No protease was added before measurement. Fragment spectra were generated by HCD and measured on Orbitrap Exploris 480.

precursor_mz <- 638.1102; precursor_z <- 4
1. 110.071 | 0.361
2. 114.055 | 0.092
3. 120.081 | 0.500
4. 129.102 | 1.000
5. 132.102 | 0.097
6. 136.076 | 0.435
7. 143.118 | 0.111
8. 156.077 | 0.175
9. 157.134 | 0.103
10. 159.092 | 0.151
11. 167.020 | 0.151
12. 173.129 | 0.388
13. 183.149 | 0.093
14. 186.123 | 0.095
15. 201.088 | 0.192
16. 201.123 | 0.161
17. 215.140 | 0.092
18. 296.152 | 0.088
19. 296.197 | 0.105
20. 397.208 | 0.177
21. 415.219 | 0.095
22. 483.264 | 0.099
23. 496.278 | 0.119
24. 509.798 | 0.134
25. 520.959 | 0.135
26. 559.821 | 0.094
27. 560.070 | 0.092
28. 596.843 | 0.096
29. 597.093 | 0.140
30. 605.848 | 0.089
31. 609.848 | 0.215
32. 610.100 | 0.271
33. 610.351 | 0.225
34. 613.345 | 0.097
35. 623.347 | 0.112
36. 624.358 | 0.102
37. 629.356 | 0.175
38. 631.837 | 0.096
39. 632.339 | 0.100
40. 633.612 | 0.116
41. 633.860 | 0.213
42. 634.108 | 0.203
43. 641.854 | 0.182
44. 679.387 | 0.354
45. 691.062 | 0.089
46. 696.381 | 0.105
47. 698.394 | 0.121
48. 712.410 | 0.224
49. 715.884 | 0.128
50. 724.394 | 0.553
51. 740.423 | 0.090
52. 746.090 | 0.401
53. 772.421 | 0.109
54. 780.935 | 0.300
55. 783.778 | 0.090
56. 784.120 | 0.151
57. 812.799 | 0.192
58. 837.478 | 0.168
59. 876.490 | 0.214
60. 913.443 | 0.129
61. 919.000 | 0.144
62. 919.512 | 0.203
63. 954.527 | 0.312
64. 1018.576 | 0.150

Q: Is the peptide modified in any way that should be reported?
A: Yes, the peptide bears acetylation on the N-terminus.

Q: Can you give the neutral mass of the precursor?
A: 2548.412 Da = 4 × (m/z − 1.00728).

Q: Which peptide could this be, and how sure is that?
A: (ac)-ASLTVKAYLLGKEDAAREIRRF (prob. 0.99)

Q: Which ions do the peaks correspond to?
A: 724.394 y12(2+), 120.081 imm F, 136.076 imm Y, 746.090 y19(3+), 173.129 int. SL-28, 679.387 y17(3+), 954.527 y16(2+), 780.935 y13(2+), 610.100 y21(4+)+i, 610.351 y21(4+)+2i, 712.410 y18(3+), 609.848 y21(4+), 876.490 b8, 633.860 prec-17(4+), 634.108 prec-17(4+)+i, 812.799 y21(3+), 201.088 b2, 397.208 b4-18, 837.478 y14(2+), 201.123 int. SL, 919.000 y15(2+), 520.959 y13(3+), 509.798 y8(2+), 715.884 y12-17(2+), 496.278 b5-18, 633.612 prec-18(4+), 772.421 y13-17(2+), 632.339 y10(2+)+i, 483.264 y12(3+), 631.837 y10(2+), 186.123 int. GK, 415.219 b4, 559.821 y19(4+), 114.055 b1, 215.140 int. LT, 560.070 y19(4+)+i, 783.778 y20(3+)